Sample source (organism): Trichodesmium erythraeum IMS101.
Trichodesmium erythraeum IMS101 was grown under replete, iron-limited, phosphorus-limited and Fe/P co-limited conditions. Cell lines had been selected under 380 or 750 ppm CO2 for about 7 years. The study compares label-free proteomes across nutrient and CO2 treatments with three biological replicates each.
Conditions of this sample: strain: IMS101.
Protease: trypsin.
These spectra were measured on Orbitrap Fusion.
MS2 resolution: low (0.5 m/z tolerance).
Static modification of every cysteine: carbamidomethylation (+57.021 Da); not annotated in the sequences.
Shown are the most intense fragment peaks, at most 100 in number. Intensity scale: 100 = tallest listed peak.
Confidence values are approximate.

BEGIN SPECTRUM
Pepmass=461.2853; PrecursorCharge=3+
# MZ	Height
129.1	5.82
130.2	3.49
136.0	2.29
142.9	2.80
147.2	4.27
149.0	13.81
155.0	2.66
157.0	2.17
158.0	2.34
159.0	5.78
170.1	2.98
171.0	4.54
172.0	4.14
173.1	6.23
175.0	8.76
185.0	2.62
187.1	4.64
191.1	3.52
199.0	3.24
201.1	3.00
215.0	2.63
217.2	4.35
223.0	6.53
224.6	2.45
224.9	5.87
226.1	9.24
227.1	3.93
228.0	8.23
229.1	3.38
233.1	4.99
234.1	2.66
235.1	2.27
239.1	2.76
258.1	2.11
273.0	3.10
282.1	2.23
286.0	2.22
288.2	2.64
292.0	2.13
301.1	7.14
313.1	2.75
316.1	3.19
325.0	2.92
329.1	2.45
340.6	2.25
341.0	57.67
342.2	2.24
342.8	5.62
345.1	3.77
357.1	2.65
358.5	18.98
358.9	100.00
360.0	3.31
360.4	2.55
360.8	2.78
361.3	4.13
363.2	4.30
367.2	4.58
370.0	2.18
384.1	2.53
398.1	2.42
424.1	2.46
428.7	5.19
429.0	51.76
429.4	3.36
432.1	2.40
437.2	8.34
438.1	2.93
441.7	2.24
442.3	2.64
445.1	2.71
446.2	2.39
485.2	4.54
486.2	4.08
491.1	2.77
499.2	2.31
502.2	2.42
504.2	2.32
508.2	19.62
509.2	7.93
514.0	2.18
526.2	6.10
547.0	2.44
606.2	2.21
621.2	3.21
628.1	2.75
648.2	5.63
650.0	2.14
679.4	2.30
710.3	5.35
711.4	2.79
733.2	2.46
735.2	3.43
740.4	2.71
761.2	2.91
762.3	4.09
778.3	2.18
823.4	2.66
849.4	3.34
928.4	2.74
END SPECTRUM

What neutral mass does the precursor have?
1380.834 Da, obtained as 3 × (m/z − 1.00728).

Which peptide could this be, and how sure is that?
IGGLLTSLTPKPGK
Certainty: 98%

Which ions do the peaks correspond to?
301.1 y3; 526.2 y5; 740.4 y7; 928.4 y9; 171.0 b2; 228.0 b3; 341.0 b4; 508.2 y5-H2O; 437.2 b5-NH3; 429.0 b9 2+ or y4; 438.1 b5-NH3 iso1; 509.2 y5-H2O iso1

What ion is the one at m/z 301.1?
The identity of the m/z 301.1 peak is y3: the last 3 residues (PGK), charge 1+.

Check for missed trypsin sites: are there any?
Zero.